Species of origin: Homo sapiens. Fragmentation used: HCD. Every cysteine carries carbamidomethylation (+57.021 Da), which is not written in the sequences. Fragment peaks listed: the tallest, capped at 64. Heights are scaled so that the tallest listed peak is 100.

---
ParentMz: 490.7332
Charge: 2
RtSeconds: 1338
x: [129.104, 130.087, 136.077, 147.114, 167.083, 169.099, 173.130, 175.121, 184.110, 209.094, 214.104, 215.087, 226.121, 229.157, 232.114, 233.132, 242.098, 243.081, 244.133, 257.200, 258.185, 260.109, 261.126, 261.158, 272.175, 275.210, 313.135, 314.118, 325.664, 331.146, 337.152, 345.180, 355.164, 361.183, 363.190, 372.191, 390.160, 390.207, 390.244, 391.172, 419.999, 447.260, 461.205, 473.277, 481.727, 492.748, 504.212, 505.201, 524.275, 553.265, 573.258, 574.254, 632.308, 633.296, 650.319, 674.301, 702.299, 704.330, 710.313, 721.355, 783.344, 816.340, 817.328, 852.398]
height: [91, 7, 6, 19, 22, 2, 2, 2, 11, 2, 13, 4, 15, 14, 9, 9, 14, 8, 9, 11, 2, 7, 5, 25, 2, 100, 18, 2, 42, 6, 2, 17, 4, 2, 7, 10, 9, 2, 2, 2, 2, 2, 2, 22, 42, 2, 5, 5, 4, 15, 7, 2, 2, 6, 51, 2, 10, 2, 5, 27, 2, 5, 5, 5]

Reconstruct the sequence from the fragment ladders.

The neutral mass is 979.452 Da for the 2+ precursor at m/z 490.7332.

Reading from the C-terminal end, the y series starts at water plus a proton (19.018):
y1 147.114: +128.096 = K
y2 261.158: +114.044 = N
y4 553.265: +292.107 = a gap that fits E + Y (order open)
y5 650.319: +97.054 = P
y6 721.355: +71.036 = A
y7 852.398: +131.043 = M
Remainder from the last y ion to MH+: 128.06 = Q

b ions: N-terminus first, starting mass one proton (1.007):
b2 260.109: +259.102 = a gap that fits C(+57.02) + V, or M + Q (order open)
b3 331.146: +71.037 = A

So far the sequence reads QMAP<292.107>NK, with masses in place of the unread parts.

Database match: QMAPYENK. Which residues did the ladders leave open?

292.107: YE, 292.106 by calculation
Peptide mass: 979.443 Da (calculated).

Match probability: 99%
Peaks accounted for: 147.114 (y1) | 261.158 (y2) | 553.265 (y4) | 650.319 (y5) | 325.664 (y5++) | 721.355 (y6) | 361.183 (y6++) | 852.398 (y7) | 260.109 (b2) | 331.146 (b3) | 129.104 (y1-H2O) | 130.087 (y1-NH3) | 244.133 (y2-NH3) | 372.191 (y3-H2O) | 632.308 (y5-H2O) | 633.296 (y5-NH3) | 704.330 (y6-NH3) | 242.098 (b2-H2O) | 243.081 (b2-NH3) | 313.135 (b3-H2O) | 314.118 (b3-NH3) | 573.258 (b5-H2O) | 702.299 (b6-H2O) | 816.340 (b7-H2O) | 817.328 (b7-NH3) | 232.114 (a2) | 481.727 (precursor-H2O++) | 169.099 (AP internal) | 233.132 (PY-CO internal) | 261.126 (PY internal) | 461.205 (APYE internal) | 504.212 (PYEN internal) | 136.077 (immonium Y)